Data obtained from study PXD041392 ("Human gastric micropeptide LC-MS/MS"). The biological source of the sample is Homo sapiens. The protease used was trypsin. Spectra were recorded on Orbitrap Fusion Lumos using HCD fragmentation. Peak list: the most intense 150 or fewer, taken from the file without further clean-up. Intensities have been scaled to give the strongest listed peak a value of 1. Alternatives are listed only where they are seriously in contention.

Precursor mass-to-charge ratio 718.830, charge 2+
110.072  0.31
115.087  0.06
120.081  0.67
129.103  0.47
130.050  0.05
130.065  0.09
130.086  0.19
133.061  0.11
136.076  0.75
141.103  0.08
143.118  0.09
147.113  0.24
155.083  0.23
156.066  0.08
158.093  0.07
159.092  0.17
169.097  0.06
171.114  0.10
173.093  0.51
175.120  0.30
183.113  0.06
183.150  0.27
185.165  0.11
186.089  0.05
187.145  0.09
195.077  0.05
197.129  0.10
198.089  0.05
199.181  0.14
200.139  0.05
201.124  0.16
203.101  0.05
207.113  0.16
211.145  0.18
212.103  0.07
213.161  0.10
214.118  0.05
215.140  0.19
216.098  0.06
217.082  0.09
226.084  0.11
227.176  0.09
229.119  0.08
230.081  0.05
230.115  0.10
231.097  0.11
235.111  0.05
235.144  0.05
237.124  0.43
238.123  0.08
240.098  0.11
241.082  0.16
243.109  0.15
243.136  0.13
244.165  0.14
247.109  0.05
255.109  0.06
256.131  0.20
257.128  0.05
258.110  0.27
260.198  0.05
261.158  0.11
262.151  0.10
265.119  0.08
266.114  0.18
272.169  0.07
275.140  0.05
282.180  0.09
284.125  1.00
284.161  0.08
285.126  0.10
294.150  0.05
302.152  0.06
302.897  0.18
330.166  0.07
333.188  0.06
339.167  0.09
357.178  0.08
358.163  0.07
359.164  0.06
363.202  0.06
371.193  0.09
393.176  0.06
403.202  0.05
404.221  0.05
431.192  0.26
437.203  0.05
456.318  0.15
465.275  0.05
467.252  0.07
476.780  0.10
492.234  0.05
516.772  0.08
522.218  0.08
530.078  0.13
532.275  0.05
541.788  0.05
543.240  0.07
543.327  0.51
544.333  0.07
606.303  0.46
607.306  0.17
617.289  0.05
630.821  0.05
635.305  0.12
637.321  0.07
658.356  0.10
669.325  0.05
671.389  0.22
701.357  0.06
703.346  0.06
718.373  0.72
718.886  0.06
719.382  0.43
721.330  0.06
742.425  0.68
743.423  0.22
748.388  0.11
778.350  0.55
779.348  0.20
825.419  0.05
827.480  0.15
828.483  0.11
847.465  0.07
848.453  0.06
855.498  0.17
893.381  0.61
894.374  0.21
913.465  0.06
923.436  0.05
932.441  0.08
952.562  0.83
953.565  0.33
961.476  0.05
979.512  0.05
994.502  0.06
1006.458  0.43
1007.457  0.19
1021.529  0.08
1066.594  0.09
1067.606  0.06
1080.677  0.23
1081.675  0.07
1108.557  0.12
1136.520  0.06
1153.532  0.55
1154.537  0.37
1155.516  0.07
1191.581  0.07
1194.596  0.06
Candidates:
1. [+26.0157]-EQFLDGDGWTSR | strong, 90%
PTMs: an acetaldehyde adduct on the N-terminus | Intensity explained: 29% | Bonds covered: 10 of 11 | Source protein: Calreticulin (CALR, P27797) | Species: Homo sapiens | Order taken from the database: G8-W9
Peaks accounted for: 120.081: imm. F, 156.066: b1, 158.093: y1-NH3, 159.092: imm. W, 175.120: y1, 256.131: a2, 262.151: y2, 266.114: b2-H2O, 284.125: b2, 285.126: b2 13C, 363.202: y3, 403.202: a3, 431.192: b3, 606.303: y5, 607.306: y5 13C, 721.330: y6, 778.350: y7, 779.348: y7 13C, 893.381: y8, 1006.458: y9, 1007.457: y9 13C, 1153.532: y10, 1154.537: y10 13C